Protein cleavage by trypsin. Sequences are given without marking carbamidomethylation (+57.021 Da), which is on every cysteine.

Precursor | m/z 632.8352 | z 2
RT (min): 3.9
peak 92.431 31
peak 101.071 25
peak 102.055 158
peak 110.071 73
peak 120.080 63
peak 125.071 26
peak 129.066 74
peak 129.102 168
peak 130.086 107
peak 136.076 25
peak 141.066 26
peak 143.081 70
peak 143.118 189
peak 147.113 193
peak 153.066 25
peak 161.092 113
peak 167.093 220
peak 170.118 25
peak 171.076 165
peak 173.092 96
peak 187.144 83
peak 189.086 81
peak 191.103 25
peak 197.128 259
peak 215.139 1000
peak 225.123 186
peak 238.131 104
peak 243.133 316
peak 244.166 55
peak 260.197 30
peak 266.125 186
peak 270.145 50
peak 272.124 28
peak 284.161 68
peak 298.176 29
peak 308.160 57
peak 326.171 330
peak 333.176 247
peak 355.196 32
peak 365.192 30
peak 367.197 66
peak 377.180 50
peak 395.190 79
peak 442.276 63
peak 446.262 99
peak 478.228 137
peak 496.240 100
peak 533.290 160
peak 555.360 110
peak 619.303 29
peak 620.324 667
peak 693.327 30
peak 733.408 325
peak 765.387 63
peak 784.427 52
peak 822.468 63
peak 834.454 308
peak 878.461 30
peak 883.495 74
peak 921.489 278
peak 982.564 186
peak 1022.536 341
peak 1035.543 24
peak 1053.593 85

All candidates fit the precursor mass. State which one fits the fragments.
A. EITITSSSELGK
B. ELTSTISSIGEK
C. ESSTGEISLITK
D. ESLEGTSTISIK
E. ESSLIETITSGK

Option B.

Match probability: 99%
Ions assigned: {"147.11": "y1 +K", "333.18": "y3 +GE", "446.26": "y4 +I", "533.29": "y5 +S", "620.32": "y6 +S", "733.41": "y7 +I", "834.45": "y8 +T", "921.49": "y9 +S", "1022.54": "y10 +T", "243.13": "b2 +EL", "129.10": "y1-H2O", "130.09": "y1-NH3", "225.12": "b2-H2O", "326.17": "b3-H2O", "102.06": "a1", "215.14": "a2", "161.09": "int TS-CO", "171.08": "int TS-H2O", "189.09": "int TS"}